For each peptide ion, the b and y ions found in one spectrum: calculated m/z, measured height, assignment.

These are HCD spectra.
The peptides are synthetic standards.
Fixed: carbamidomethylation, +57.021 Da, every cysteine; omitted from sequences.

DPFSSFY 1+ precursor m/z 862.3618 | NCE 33
	<p m="182.081" h="7"/> = y1
	<p m="213.087" h="85"/> = b2
	<p m="329.150" h="31"/> = y2
	<p m="360.155" h="100"/> = b3
	<p m="447.187" h="44"/> = b4
	<p m="534.219" h="16"/> = b5
	<p m="681.288" h="15"/> = b6
	<p m="747.335" h="4"/> = y6

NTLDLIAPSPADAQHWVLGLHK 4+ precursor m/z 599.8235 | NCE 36
	<p m="147.113" h="27"/> = y1
	<p m="216.098" h="39"/> = b2
	<p m="284.172" h="47"/> = y2
	<p m="329.182" h="11"/> = b3
	<p m="444.209" h="56"/> = b4
	<p m="454.277" h="32"/> = y4
	<p m="491.265" h="13"/> = y13(3+)
	<p m="495.288" h="5"/> = y8(2+)
	<p m="557.293" h="45"/> = b5
	<p m="567.361" h="28"/> = y5
	<p m="594.835" h="11"/> = y10(2+)
	<p m="652.349" h="29"/> = y11(2+)
	<p m="666.430" h="31"/> = y6
	<p m="670.377" h="14"/> = b6
	<p m="687.867" h="14"/> = y12(2+)
	<p m="736.394" h="100"/> = y13(2+)
	<p m="741.414" h="9"/> = b7
	<p m="779.910" h="25"/> = y14(2+)
	<p m="828.436" h="26"/> = y15(2+)
	<p m="852.509" h="25"/> = y7
	<p m="863.955" h="7"/> = y16(2+)
	<p m="989.568" h="24"/> = y8
	<p m="1117.626" h="4"/> = y9
	<p m="1188.664" h="23"/> = y10
	<p m="1374.728" h="6"/> = y12
	<p m="1471.781" h="8"/> = y13

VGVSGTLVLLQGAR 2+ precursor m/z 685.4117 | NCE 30
	<p m="157.097" h="28"/> = b2
	<p m="175.119" h="8"/> = y1
	<p m="256.166" h="20"/> = b3
	<p m="303.178" h="29"/> = y3
	<p m="343.198" h="9"/> = b4
	<p m="400.219" h="9"/> = b5
	<p m="431.236" h="29"/> = y4
	<p m="544.320" h="43"/> = y5
	<p m="614.351" h="18"/> = b7
	<p m="657.404" h="98"/> = y6
	<p m="713.419" h="8"/> = b8
	<p m="756.473" h="100"/> = y7
	<p m="826.503" h="9"/> = b9
	<p m="869.557" h="64"/> = y8
	<p m="970.604" h="28"/> = y9
	<p m="1027.626" h="68"/> = y10
	<p m="1067.646" h="8"/> = b11
	<p m="1114.658" h="89"/> = y11
	<p m="1213.726" h="7"/> = y12
	<p m="1270.748" h="7"/> = y13

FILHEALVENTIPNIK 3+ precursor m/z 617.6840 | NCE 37
	<p m="147.113" h="11"/> = y1
	<p m="236.150" h="2"/> = y4(2+)
	<p m="260.197" h="16"/> = y2
	<p m="261.160" h="9"/> = b2
	<p m="374.244" h="7"/> = b3
	<p m="471.293" h="100"/> = y4
	<p m="511.303" h="8"/> = b4
	<p m="584.377" h="10"/> = y5
	<p m="640.345" h="15"/> = b5
	<p m="685.424" h="7"/> = y6
	<p m="711.382" h="41"/> = b6
	<p m="799.467" h="7"/> = y7
	<p m="824.466" h="29"/> = b7
	<p m="923.535" h="8"/> = b8
	<p m="928.510" h="3"/> = y8
	<p m="1052.578" h="5"/> = b9
	<p m="1166.620" h="1"/> = b10

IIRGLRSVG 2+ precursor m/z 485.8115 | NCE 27
	<p m="175.108" h="16"/> = y2
	<p m="227.175" h="35"/> = b2
	<p m="262.140" h="5"/> = y3
	<p m="355.245" h="78"/> = b6(2+)
	<p m="372.727" h="30"/> = y7(2+)
	<p m="383.277" h="41"/> = b3
	<p m="398.761" h="64"/> = b7(2+)
	<p m="418.241" h="10"/> = y4
	<p m="429.269" h="18"/> = y8(2+)
	<p m="440.298" h="10"/> = b4
	<p m="448.295" h="100"/> = b8(2+)
	<p m="588.346" h="86"/> = y6

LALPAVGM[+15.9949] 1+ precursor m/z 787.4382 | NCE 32
	<p m="166.053" h="11"/> = y1
	<p m="185.128" h="10"/> = b2
	<p m="223.075" h="15"/> = y2
	<p m="298.213" h="5"/> = b3
	<p m="322.143" h="23"/> = y3
	<p m="393.180" h="3"/> = y4
	<p m="395.265" h="3"/> = b4
	<p m="466.302" h="9"/> = b5
	<p m="490.233" h="100"/> = y5
	<p m="565.371" h="6"/> = b6
	<p m="603.317" h="14"/> = y6

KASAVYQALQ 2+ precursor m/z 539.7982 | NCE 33
	<p m="147.076" h="100"/> = y1
	<p m="200.139" h="2"/> = b2
	<p m="260.160" h="24"/> = y2
	<p m="287.171" h="1"/> = b3
	<p m="310.674" h="3"/> = b6(2+)
	<p m="331.198" h="3"/> = y3
	<p m="358.208" h="3"/> = b4
	<p m="374.703" h="13"/> = b7(2+)
	<p m="410.222" h="7"/> = b8(2+)
	<p m="457.277" h="14"/> = b5
	<p m="459.256" h="1"/> = y4
	<p m="620.340" h="7"/> = b6
	<p m="622.320" h="1"/> = y5
	<p m="748.399" h="9"/> = b7
	<p m="819.436" h="23"/> = b8
	<p m="932.520" h="11"/> = b9

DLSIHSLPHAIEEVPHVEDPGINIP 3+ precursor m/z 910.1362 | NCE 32
	<p m="116.071" h="100"/> = y1
	<p m="229.118" h="26"/> = b2
	<p m="229.155" h="30"/> = y2
	<p m="316.150" h="26"/> = b3
	<p m="500.764" h="30"/> = b9(2+)
	<p m="536.283" h="50"/> = b10(2+)
	<p m="566.293" h="36"/> = b5
	<p m="653.325" h="36"/> = b6
	<p m="657.346" h="26"/> = b12(2+)
	<p m="721.867" h="34"/> = b13(2+)
	<p m="766.409" h="42"/> = b7
	<p m="771.402" h="18"/> = b14(2+)
	<p m="888.457" h="30"/> = b16(2+)
	<p m="937.992" h="14"/> = b17(2+)
	<p m="1002.513" h="22"/> = b18(2+)
	<p m="1060.026" h="56"/> = b19(2+)
	<p m="1071.558" h="12"/> = b10
	<p m="1137.063" h="58"/> = b21(2+)
	<p m="1250.627" h="24"/> = b23(2+)
	<p m="1541.796" h="14"/> = b14

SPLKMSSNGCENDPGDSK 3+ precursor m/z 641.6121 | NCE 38
	<p m="147.113" h="5"/> = y1
	<p m="185.092" h="14"/> = b2
	<p m="234.145" h="30"/> = y2
	<p m="252.127" h="3"/> = y5(2+)
	<p m="298.176" h="7"/> = b3
	<p m="349.172" h="7"/> = y3
	<p m="406.193" h="9"/> = y4
	<p m="426.271" h="6"/> = b4
	<p m="451.724" h="3"/> = b9(2+)
	<p m="503.246" h="100"/> = y5
	<p m="557.312" h="6"/> = b5
	<p m="618.273" h="6"/> = y6
	<p m="644.344" h="5"/> = b6
	<p m="731.376" h="1"/> = b7
	<p m="732.316" h="9"/> = y7
	<p m="861.358" h="7"/> = y8
	<p m="902.440" h="5"/> = b9
	<p m="1021.389" h="2"/> = y9
	<p m="1078.411" h="1"/> = y10